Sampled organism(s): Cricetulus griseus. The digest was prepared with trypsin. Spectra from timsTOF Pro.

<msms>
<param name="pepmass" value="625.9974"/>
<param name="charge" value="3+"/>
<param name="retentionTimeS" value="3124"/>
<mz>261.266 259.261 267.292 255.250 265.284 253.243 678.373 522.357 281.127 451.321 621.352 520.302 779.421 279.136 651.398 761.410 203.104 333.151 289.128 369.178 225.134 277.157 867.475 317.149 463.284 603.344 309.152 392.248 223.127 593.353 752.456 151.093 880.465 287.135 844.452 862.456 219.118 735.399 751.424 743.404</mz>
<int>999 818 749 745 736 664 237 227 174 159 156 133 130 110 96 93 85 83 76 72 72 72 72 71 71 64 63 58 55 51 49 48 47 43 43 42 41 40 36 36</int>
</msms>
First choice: [TMTpro]-SAGTGTTEDTEAK[TMTpro]
Chance of being right: 0.99
Other candidates: n/a
Modifications: a TMTpro tag on the N-terminus and a TMTpro tag on K13 | Chemical formula: C65[13C]14H132N16[15N]4O31 | Error: -0.8 ppm | Matched intensity: 23% | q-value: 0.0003 | Residues whose order the peaks leave open: none
Interpreted peaks:
mz,ion
287.135,int(AGTG)
392.248,b(1)
451.321,y(1)
463.284,b(2)
520.302,b(3)
522.357,y(2)
593.353,a(4)
603.344,b(4)-H2O
621.352,b(4)
651.398,y(3)
678.373,b(5)
751.424,a(6)
752.456,y(4)
761.410,b(6)-H2O
779.421,b(6)
862.456,b(7)-H2O
867.475,y(5)
880.465,b(7)